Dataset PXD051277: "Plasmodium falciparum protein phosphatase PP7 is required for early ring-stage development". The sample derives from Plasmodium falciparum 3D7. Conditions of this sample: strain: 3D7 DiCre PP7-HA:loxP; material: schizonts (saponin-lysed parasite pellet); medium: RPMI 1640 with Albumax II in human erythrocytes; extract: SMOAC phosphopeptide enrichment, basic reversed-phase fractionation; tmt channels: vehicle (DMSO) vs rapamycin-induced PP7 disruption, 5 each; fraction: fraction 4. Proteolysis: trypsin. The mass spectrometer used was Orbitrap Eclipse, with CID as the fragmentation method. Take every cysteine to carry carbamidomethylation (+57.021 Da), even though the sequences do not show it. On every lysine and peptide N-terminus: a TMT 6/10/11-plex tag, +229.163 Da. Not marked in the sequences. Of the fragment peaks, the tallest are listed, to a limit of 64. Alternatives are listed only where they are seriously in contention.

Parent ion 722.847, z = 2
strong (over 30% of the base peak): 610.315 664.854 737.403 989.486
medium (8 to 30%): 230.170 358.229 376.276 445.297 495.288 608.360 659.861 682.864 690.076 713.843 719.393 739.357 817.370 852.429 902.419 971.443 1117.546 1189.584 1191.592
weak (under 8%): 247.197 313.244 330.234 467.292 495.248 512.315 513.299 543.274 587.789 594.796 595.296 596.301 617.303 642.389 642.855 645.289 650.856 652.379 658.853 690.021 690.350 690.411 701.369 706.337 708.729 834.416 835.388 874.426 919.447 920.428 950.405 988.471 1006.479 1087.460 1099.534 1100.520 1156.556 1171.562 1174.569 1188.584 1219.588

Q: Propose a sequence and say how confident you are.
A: QHDEYS[Phospho]K
Confidence: 99%

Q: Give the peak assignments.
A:
mz,ion
230.170,cleaved tag
330.234,a1
358.229,b1
376.276,y1
445.297,y2-H3PO4
467.292,a2
495.248,y6-H3PO4^2
495.288,b2
543.274,y2
608.360,y3-H3PO4
610.315,b3
706.337,y3
713.843,parent-H2O^2
737.403,y4-H3PO4
739.357,b4
817.370,y4-H2O
852.429,y5-H3PO4
874.426,a5
902.419,b5
950.405,y5
971.443,b6-H3PO4
989.486,y6-H3PO4
1087.460,y6